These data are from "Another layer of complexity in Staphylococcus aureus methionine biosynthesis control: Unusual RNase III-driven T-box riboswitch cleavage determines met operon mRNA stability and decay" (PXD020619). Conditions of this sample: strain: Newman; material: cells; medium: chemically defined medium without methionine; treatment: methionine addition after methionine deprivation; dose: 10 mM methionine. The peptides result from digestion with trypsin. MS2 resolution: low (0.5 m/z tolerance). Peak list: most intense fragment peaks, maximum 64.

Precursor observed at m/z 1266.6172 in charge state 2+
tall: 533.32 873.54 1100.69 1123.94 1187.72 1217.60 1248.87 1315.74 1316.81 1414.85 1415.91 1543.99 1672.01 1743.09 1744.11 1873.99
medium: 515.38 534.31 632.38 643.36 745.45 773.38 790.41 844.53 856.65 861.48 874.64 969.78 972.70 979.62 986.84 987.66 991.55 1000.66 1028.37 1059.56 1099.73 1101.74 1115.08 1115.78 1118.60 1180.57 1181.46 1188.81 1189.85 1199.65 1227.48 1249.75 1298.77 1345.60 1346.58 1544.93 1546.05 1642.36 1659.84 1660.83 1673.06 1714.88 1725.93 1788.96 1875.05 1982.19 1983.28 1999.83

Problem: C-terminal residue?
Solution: Residue: lysine (K).

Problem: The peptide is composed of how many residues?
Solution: 22 residues long.

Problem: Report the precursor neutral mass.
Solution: First m/z − 1.00728, then × 2: 2531.220 Da.

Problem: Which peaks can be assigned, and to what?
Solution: 515.38 (y4-H2O+); 533.32 (y4+); 534.31 (y4+ iso1); 632.38 (y5+); 745.45 (y6+); 773.38 (b7-NH3+); 790.41 (b7+); 844.53 (b8-NH3+); 861.48 (b8+); 873.54 (y7+); 874.64 (y7+ iso1); 1100.69 (y9+); 1101.74 (y9+ iso1); 1118.60 (b10+); 1123.94 (y19++); 1180.57 (y20++); 1187.72 (y10+); 1188.81 (y10+ iso1); 1199.65 (b11-H2O+); 1217.60 (b11+); 1298.77 (y11-NH3+); 1315.74 (y11+); 1316.81 (y11+ iso1); 1345.60 (b12+); 1414.85 (y12+); 1415.91 (y12+ iso1); 1543.99 (y13+); 1544.93 (y13+ iso1); 1659.84 (b15+); 1660.83 (b15+ iso1); 1672.01 (y14+); 1673.06 (y14+ iso1); 1725.93 (y15-NH3+); 1743.09 (y15+); 1744.11 (y15+ iso1); 1873.99 (y16+); 1875.05 (y16+ iso1)

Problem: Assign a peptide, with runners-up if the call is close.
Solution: {"GDNPQFMAQEVQSNIQLVNTYK(+8)": "99%"}